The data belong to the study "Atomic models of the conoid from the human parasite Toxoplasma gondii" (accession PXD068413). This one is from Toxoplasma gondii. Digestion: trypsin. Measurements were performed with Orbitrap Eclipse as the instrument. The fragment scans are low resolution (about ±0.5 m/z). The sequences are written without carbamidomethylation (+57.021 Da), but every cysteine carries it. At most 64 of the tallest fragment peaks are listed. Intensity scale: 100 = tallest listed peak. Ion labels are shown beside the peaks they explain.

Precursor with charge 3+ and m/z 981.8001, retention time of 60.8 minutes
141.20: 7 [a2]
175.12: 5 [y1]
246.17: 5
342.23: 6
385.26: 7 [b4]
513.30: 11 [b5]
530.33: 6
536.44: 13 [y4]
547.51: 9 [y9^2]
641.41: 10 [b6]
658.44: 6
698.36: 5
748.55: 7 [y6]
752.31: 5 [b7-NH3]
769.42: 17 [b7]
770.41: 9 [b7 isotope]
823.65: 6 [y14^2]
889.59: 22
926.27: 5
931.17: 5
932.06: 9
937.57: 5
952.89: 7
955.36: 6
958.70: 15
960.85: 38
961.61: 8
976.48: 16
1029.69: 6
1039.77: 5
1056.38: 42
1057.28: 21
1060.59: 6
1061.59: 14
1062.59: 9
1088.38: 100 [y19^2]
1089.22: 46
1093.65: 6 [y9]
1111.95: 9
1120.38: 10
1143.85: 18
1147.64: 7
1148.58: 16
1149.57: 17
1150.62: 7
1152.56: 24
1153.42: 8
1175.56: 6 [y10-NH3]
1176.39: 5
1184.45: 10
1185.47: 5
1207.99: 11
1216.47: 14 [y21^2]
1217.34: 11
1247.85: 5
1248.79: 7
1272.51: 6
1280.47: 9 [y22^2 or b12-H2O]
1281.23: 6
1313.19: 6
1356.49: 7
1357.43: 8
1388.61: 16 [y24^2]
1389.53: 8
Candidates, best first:
1) APSEQQQPSESERPAEVPM[+15.9949]TPDFLTR (highly likely, 90%)
PTMs: oxidation on M19 | Molecular formula: C124H195N35O46S | Monoisotopic mass: 2942.3716 Da | Cleavages seen: 10 of 25